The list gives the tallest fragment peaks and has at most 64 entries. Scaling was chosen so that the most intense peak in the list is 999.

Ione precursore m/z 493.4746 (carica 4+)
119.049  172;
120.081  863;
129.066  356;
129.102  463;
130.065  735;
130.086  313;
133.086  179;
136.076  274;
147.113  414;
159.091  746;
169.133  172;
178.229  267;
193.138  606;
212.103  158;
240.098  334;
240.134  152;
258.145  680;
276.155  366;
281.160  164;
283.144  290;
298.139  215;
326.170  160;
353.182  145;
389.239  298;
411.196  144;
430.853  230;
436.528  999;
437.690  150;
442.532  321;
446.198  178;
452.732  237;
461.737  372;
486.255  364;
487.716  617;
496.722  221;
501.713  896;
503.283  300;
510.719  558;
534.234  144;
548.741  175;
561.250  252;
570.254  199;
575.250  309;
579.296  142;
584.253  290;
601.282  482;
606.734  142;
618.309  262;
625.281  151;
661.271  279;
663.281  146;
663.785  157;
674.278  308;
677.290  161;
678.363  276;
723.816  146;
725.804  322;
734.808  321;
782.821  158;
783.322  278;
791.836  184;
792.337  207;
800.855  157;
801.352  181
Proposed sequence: EQLGPVTQEFWDNLEK + a calcium ion in place of two protons (+37.947 Da) (site open)
How sure: 0.90
Competing matches: none close
Interpreted peaks: 147.113: y1; 276.155: y2; 389.239: y3; 503.283: y4; 618.309: y5; 674.278: y10++; 723.816: y11++; 800.855: y13++; 129.102: y1-H2O; 130.086: y1-NH3; 258.145: y2-H2O; 486.255: y4-NH3; 601.282: y5-NH3; 792.337: y13-NH3++; 240.098: b2-H2O; 353.182: b3-H2O; 120.081: Imm-F; 159.091: Imm-W; 801.352: y13++ M+1

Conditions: The sample material stems from Homo sapiens. Sample conditions: material: annulus fibrosus; treatment: ex vivo explant culture with heavy arginine and lysine in hypoxia (1% oxygen); time: 7 days; medium: arginine- and lysine-free alpha-MEM with 10% dialysed FBS, Arg6 and Lys4. Peptides were produced with trypsin as the protease. Measured on Orbitrap Fusion Lumos (HCD).